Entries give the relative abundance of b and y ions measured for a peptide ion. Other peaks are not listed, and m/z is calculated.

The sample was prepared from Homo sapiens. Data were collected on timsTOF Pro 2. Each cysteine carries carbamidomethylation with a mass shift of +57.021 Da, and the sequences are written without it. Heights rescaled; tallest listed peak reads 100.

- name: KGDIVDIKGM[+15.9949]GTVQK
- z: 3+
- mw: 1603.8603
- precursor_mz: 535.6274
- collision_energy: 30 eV
Mz 186.124 Int 79 <b2>
Mz 275.171 Int 55 <y2>
Mz 301.151 Int 100 <b3>
Mz 368.687 Int 37 <y7^2+>
Mz 374.240 Int 92 <y3>
Mz 414.235 Int 50 <b4>
Mz 432.734 Int 21 <y8^2+>
Mz 463.769 Int 10 <b9^2+>
Mz 475.287 Int 21 <y4>
Mz 489.276 Int 79 <y9^2+>
Mz 513.303 Int 80 <b5>
Mz 532.309 Int 64 <y5>
Mz 537.287 Int 21 <b10^2+>
Mz 546.790 Int 35 <y10^2+>
Mz 628.330 Int 48 <b6>
Mz 652.866 Int 33 <y12^2+>
Mz 679.344 Int 23 <y6>
Mz 736.366 Int 46 <y7>
Mz 738.890 Int 10 <y14^2+>
Mz 741.414 Int 42 <b7>
Mz 864.461 Int 60 <y8>
Mz 869.509 Int 42 <b8>
Mz 1092.572 Int 20 <y10>
Mz 1330.703 Int 38 <b13>

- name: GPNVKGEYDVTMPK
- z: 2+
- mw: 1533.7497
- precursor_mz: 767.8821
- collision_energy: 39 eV
Mz 244.166 Int 38 <y2>
Mz 368.193 Int 61 <b4>
Mz 375.206 Int 25 <y3>
Mz 476.254 Int 100 <y4>
Mz 575.322 Int 42 <y5>
Mz 682.352 Int 40 <b7>
Mz 1039.476 Int 15 <y9>
Mz 1160.558 Int 12 <b11>
Mz 1167.571 Int 11 <y10>
Mz 1266.640 Int 36 <y11>
Mz 1291.599 Int 48 <b12>

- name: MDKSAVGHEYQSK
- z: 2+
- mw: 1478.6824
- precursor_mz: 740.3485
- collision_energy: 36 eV
Mz 525.267 Int 26 <y4>
Mz 533.239 Int 23 <b5>
Mz 632.307 Int 48 <b6>
Mz 654.309 Int 12 <y5>
Mz 826.388 Int 33 <b8>
Mz 848.390 Int 48 <y7>
Mz 947.458 Int 100 <y8>
Mz 955.430 Int 10 <b9>
Mz 1018.495 Int 27 <y9>
Mz 1105.527 Int 43 <y10>
Mz 1118.494 Int 28 <b10>
Mz 1246.552 Int 27 <b11>
Mz 1333.584 Int 10 <b12>

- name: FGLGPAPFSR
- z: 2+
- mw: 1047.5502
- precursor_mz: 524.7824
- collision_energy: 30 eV
Mz 375.203 Int 9 <b4>
Mz 506.272 Int 49 <y4>
Mz 577.309 Int 17 <y5>
Mz 674.362 Int 100 <y6>
Mz 731.383 Int 30 <y7>
Mz 844.468 Int 36 <y8>
Mz 901.489 Int 58 <y9>

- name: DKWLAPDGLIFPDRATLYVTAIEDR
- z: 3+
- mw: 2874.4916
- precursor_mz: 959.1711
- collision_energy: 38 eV
Mz 290.146 Int 24 <y2>
Mz 419.188 Int 67 <y3>
Mz 430.208 Int 49 <b3>
Mz 543.293 Int 100 <b4>
Mz 614.330 Int 92 <b5>
Mz 704.383 Int 47 <y12^2+>
Mz 940.499 Int 25 <y16^2+>
Mz 1086.578 Int 10 <b19^2+>
Mz 1131.592 Int 54 <y20^2+>
Mz 1167.110 Int 53 <y21^2+>
Mz 1223.652 Int 50 <y22^2+>
Mz 1256.667 Int 13 <b11>
Mz 1316.692 Int 21 <y23^2+>

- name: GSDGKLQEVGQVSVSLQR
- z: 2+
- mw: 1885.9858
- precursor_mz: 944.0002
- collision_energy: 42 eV
Mz 445.204 Int 47 <b5>
Mz 503.294 Int 12 <y4>
Mz 558.288 Int 64 <b6>
Mz 602.362 Int 12 <y5>
Mz 788.462 Int 89 <y7>
Mz 815.389 Int 100 <b8>
Mz 914.458 Int 18 <b9>
Mz 973.543 Int 66 <y9>
Mz 1072.611 Int 41 <y10>
Mz 1099.538 Int 12 <b11>
Mz 1201.654 Int 25 <y11>
Mz 1329.712 Int 44 <y12>
Mz 1442.796 Int 29 <y13>

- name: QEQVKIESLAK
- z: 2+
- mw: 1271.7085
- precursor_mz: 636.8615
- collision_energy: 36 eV
Mz 258.108 Int 52 <b2>
Mz 331.234 Int 62 <y3>
Mz 386.167 Int 38 <b3>
Mz 418.266 Int 8 <y4>
Mz 485.235 Int 39 <b4>
Mz 547.309 Int 59 <y5>
Mz 660.393 Int 100 <y6>
Mz 788.488 Int 44 <y7>
Mz 855.457 Int 9 <b7>
Mz 887.556 Int 31 <y8>
Mz 942.489 Int 22 <b8>
Mz 1015.615 Int 46 <y9>
Mz 1055.573 Int 32 <b9>

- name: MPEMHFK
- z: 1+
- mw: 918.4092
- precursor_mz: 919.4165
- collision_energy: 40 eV
Mz 294.181 Int 25 <y2>
Mz 358.143 Int 64 <b3>
Mz 431.240 Int 43 <y3>
Mz 489.184 Int 70 <b4>
Mz 562.281 Int 100 <y4>
Mz 626.242 Int 58 <b5>
Mz 773.311 Int 53 <b6>
Mz 788.376 Int 47 <y6>

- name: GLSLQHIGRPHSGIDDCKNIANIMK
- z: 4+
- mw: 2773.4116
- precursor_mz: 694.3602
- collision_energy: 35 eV
Mz 258.145 Int 78 <b3>
Mz 391.237 Int 27 <y3>
Mz 466.273 Int 72 <y8^2+>
Mz 499.287 Int 70 <b5>
Mz 505.280 Int 36 <y4>
Mz 530.307 Int 34 <b10^2+>
Mz 546.289 Int 100 <y9^2+>
Mz 576.317 Int 91 <y5>
Mz 598.836 Int 91 <b11^2+>
Mz 603.802 Int 30 <y10^2+>
Mz 636.346 Int 49 <b6>
Mz 642.352 Int 100 <b12^2+>
Mz 689.401 Int 49 <y6>
Mz 749.430 Int 28 <b7>
Mz 803.444 Int 81 <y7>
Mz 806.452 Int 70 <b8>
Mz 842.432 Int 32 <b16^2+>
Mz 962.553 Int 14 <b9>
Mz 1013.501 Int 36 <y18^2+>
Mz 1043.516 Int 89 <b19^2+>
Mz 1059.606 Int 15 <b10>
Mz 1070.043 Int 14 <y19^2+>
Mz 1100.058 Int 32 <b20^2+>
Mz 1196.665 Int 18 <b11>

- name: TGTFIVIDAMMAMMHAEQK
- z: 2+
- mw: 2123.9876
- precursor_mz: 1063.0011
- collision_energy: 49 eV
Mz 260.124 Int 75 <b3>
Mz 275.171 Int 53 <y2>
Mz 404.214 Int 100 <y3>
Mz 407.193 Int 29 <b4>
Mz 475.251 Int 63 <y4>
Mz 520.277 Int 49 <b5>
Mz 612.310 Int 46 <y5>
Mz 619.345 Int 16 <b6>
Mz 732.429 Int 80 <b7>
Mz 743.350 Int 55 <y6>
Mz 847.456 Int 36 <b8>
Mz 874.391 Int 71 <y7>
Mz 918.493 Int 13 <b9>
Mz 945.428 Int 13 <y8>
Mz 1076.469 Int 33 <y9>
Mz 1207.509 Int 53 <y10>
Mz 1393.573 Int 45 <y12>
Mz 1506.657 Int 34 <y13>
Mz 1605.726 Int 36 <y14>
Mz 1650.751 Int 13 <b15>

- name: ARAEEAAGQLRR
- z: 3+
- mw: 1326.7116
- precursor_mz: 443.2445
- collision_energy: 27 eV
Mz 331.220 Int 7 <y2>
Mz 386.233 Int 35 <y7^2+>
Mz 428.225 Int 46 <b4>
Mz 450.754 Int 18 <y8^2+>
Mz 550.794 Int 34 <y10^2+>
Mz 557.268 Int 100 <b5>
Mz 577.307 Int 40 <b11^2+>
Mz 628.305 Int 39 <b6>
Mz 629.384 Int 59 <y5>
Mz 699.342 Int 16 <b7>
Mz 700.421 Int 42 <y6>

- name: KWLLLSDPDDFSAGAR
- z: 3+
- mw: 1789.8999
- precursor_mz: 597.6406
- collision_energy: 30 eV
Mz 303.178 Int 5 <y3>
Mz 315.182 Int 10 <b2>
Mz 374.215 Int 58 <y4>
Mz 428.266 Int 11 <b3>
Mz 461.247 Int 100 <y5>
Mz 468.215 Int 80 <y9^2+>
Mz 541.350 Int 31 <b4>
Mz 569.244 Int 6 <y11^2+>
Mz 592.303 Int 10 <b10^2+>
Mz 608.315 Int 63 <y6>
Mz 654.434 Int 50 <b5>
Mz 665.838 Int 12 <b11^2+>
Mz 723.342 Int 36 <y7>
Mz 741.466 Int 6 <b6>
Mz 838.369 Int 50 <y8>
Mz 856.493 Int 50 <b7>
Mz 935.422 Int 47 <y9>
Mz 1050.449 Int 19 <y10>
Mz 1068.572 Int 12 <b9>
Mz 1137.481 Int 21 <y11>
Mz 1183.599 Int 31 <b10>